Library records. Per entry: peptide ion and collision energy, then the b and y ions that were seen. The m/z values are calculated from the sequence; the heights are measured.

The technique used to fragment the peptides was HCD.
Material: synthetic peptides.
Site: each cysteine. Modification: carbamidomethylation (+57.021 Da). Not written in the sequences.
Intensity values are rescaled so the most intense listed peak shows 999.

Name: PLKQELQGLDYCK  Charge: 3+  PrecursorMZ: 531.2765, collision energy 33
147.113 140 y1
211.144 130 b2
234.152 20 b4 2+
298.674 70 b5 2+
307.143 549 y2
339.239 100 b3
349.663 30 y5 2+
355.216 190 b6 2+
419.245 60 b7 2+
442.203 20 y7 2+
447.756 30 b8 2+
467.298 140 b4
470.207 500 y3
504.298 10 b9 2+
561.811 120 b10 2+
585.234 579 y4
596.340 210 b5
643.343 10 b11 2+
691.343 180 y11 2+
698.318 170 y5
709.424 130 b6
747.885 110 y12 2+
755.339 999 y6
837.483 30 b7
883.398 140 y7
894.504 40 b8
996.482 50 y8
1122.615 20 b10
1125.525 40 y9
1253.583 50 y10

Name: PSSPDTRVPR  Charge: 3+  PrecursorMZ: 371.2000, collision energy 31
175.119 70 y1
185.092 60 b2
264.174 10 y4 2+
272.124 30 b3
272.172 70 y2
314.698 999 y5 2+
371.240 80 y3
372.212 10 y6 2+
420.738 110 y7 2+
464.254 150 y8 2+
484.204 20 b5
507.770 579 y9 2+

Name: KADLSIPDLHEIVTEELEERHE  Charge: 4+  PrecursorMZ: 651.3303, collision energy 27
148.060 999 y1
200.139 125 b2
285.119 42 y2
285.635 42 y4 2+
315.166 166 b3
350.156 42 y5 2+
406.698 208 y6 2+
441.220 42 y3
471.220 125 y7 2+
515.282 125 b5
545.798 125 b10 2+
550.597 291 y13 3+
570.263 166 y4
586.265 166 y9 2+
588.292 541 y14 3+
610.320 250 b11 2+
628.366 250 b6
635.799 125 y10 2+
658.985 333 y16 3+
666.862 166 b12 2+
692.341 250 y11 2+
699.306 291 y5
716.396 166 b13 2+
756.862 291 y12 2+
763.385 83 y19 3+
766.920 125 b14 2+
825.392 250 y13 2+
831.441 83 b15 2+
840.446 416 b8
881.934 83 y14 2+
895.962 208 b16 2+
939.447 83 y15 2+
941.432 83 y7
953.530 125 b9
987.974 541 y16 2+
1088.032 83 y18 2+
1171.523 83 y9

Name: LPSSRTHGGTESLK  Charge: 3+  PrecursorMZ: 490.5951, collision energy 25
147.113 61 y1
211.144 61 b2
347.229 20 y3
390.212 41 b7 2+
447.233 41 b9 2+
562.278 20 b11 2+
586.805 61 y11 2+
605.794 82 b12 2+
630.321 734 y12 2+
662.336 20 b13 2+
678.847 999 y13 2+
691.362 61 y7

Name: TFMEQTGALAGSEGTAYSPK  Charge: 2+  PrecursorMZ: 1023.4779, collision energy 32
147.113 70 y1
244.166 420 y2
249.123 719 b2
331.198 440 y3
380.164 230 b3
494.261 200 y4
509.206 150 b4
565.298 170 y5
637.265 90 b5
666.346 90 y6
705.349 30 y15 2+
723.367 300 y7
738.313 80 b6
795.334 20 b7
852.410 140 y8
866.371 90 b8
939.442 180 y9
979.455 40 b9
996.463 949 y10
1050.492 20 b10
1067.500 999 y11
1180.584 639 y12
1251.622 230 y13
1308.643 739 y14
1409.691 559 y15
1537.749 140 y16
1666.792 80 y17
1797.832 30 y18

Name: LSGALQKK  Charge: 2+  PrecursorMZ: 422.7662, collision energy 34
147.113 579 y1
201.123 230 b2
258.145 80 b3
275.208 360 y2
322.708 160 y6 2+
329.182 90 b4
366.224 290 y7 2+
403.266 110 y3
516.350 170 y4
644.409 579 y6
731.441 999 y7

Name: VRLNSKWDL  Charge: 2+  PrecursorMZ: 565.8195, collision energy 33
132.102 40 y1
247.129 120 y2
256.177 50 b2
349.719 40 b6 2+
433.208 50 y3
442.759 380 b7 2+
483.304 100 b4
500.272 619 b8 2+
561.303 20 y4
570.336 190 b5
648.335 10 y5
698.431 999 b6
875.462 20 y7
884.510 80 b7
999.537 30 b8

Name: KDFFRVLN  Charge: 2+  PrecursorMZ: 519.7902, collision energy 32
133.061 140 y1
244.129 80 b2
246.145 30 y2
347.687 30 b5 2+
391.198 30 b3
397.221 40 b6 2+
453.763 90 b7 2+
501.314 70 y4
648.383 180 y5
694.367 40 b5
793.436 40 b6
795.451 569 y6
906.520 50 b7
910.478 999 y7

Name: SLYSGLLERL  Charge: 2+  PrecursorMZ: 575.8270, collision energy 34
201.123 280 b2
288.203 80 y2
364.187 50 b3
417.246 120 y3
451.219 10 b4
475.769 10 y8 2+
530.330 240 y4
643.414 110 y5
700.435 549 y6
787.467 999 y7
950.531 949 y8

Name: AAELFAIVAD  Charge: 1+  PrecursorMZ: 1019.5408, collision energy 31
143.081 120 b2
272.124 360 b3
304.150 50 y3
385.208 390 b4
532.277 430 b5
603.314 999 b6
716.398 240 b7
815.466 40 b8

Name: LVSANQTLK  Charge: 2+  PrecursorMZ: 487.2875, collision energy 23
147.113 40 y1
213.160 270 b2
260.197 30 y2
300.192 20 b3
381.211 30 y7 2+
430.745 30 y8 2+
489.303 10 y4
603.346 60 y5
674.383 60 y6
761.415 999 y7
860.484 80 y8

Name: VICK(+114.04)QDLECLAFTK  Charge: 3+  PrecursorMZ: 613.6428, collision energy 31
147.113 150 y1
213.160 390 b2
248.160 270 y2
370.194 50 y6 2+
373.190 80 b3
395.229 330 y3
429.711 20 b6 2+
466.266 410 y4
491.257 20 y8 2+
579.350 220 y5
733.869 270 y11 2+
739.381 569 y6
743.387 30 b5
813.884 999 y12 2+
858.414 120 b6
868.423 589 y7
870.426 190 y13 2+
971.498 20 b7
981.507 190 y8
1096.534 260 y9
1100.541 30 b8
1224.593 200 y10

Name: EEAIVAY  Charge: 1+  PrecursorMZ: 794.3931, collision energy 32
182.081 60 y1
253.118 70 y2
259.092 260 b2
330.130 999 b3
352.187 20 y3
443.214 320 b4
542.282 50 b5
613.319 20 b6

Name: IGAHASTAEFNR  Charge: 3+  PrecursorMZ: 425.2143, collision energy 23
171.113 20 b2
175.119 40 y1
218.619 70 y3 2+
225.627 10 b5 2+
269.143 20 b6 2+
283.140 20 y4 2+
289.162 130 y2
318.659 50 y5 2+
319.666 30 b7 2+
355.185 40 b8 2+
369.182 20 y6 2+
379.209 30 b4
419.706 90 b9 2+
436.230 649 y3
450.246 30 b5
516.747 80 y9 2+
537.278 50 b6
552.265 70 y10 2+
565.273 589 y4
580.776 999 y11 2+
636.310 190 y5
638.326 150 b7
709.363 180 b8
737.358 50 y6
824.390 60 y7
838.405 70 b9
895.427 40 y8